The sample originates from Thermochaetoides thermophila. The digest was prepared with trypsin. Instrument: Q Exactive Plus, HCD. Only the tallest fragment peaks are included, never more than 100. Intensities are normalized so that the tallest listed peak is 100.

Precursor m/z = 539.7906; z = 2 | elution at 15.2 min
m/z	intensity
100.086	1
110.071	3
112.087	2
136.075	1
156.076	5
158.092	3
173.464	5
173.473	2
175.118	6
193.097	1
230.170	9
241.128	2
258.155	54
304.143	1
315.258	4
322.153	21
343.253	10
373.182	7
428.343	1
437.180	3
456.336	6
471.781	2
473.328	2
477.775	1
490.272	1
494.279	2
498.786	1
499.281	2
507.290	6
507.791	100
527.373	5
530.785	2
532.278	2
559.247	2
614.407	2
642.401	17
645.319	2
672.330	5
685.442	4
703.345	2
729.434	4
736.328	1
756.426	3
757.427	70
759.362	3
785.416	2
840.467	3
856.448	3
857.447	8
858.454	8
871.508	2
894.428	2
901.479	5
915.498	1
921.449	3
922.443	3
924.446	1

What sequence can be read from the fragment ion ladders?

The 2+ precursor ion, m/z 539.7906, has neutral mass 1077.567 Da.

In the y series, reading runs from the C-terminus and begins at water plus a proton (19.018):
y1 175.118: +156.100 = R
y2 322.153: +147.035 = M(+15.99)
y3 437.180: +115.027 = D
y? 736.328: +299.148 = possibly L/I + W
MH+ exceeds the last y ion by 342.25, corresponding to L/I with the terminal +229.16

b series | from N-terminus | start H+ (1.007):
b1 343.253: +342.246 = L/I with the terminal +229.16
b2 456.336: +113.083 = L/I
b3 527.373: +71.037 = A
b4 642.401: +115.028 = D
b5 757.427: +115.026 = D
End of the b ladder to MH+ - H2O: 303.14 = possibly M(+15.99) + R

The assignment is (+229.16)-LLADDM(+15.99)R, and calculation gives its mass as 1077.569 Da. The mass differences alone cannot distinguish L from I.

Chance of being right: 0.99
Marked peaks: 175.118 (y1); 322.153 (y2); 437.180 (y3); 736.328 (y6); 343.253 (b1); 456.336 (b2); 527.373 (b3); 642.401 (b4); 757.427 (b5); 158.092 (y1-NH3); 258.155 (y2-CH4SO); 304.143 (y2-H2O); 373.182 (y3-CH4SO); 559.247 (y5-CH4SO); 672.330 (y6-CH4SO); 840.467 (b6-CH4SO); 315.258 (a1); 428.343 (a2); 614.407 (a4); 729.434 (a5); 507.791 (precursor-CH4SO^2); 530.785 (precursor-H2O^2); 112.087 (R-NH3 immonium); 230.170 (cleaved tag)